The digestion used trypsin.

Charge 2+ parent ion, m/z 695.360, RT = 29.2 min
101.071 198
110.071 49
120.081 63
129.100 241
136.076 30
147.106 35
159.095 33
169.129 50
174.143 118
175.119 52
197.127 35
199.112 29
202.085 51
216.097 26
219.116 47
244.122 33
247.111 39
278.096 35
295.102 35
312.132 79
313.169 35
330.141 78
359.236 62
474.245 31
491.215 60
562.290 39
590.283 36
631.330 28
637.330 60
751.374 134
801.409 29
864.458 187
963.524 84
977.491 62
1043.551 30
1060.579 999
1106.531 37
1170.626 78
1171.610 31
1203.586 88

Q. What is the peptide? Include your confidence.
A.
* NSQPVLNYDALR, very high, 99%

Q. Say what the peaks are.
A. 101.071 -> imm Q, 136.076 -> imm Y, 175.119 -> y1, 197.127 -> internal-PV, 202.085 -> b2, 216.097 -> internal-SQ, 312.132 -> b3-H2O, 330.141 -> b3, 359.236 -> y3, 637.330 -> y5, 751.374 -> y6, 864.458 -> y7, 963.524 -> y8, 1043.551 -> y9-NH3, 1060.579 -> y9, 1170.626 -> y10-H2O, 1171.610 -> y10-NH3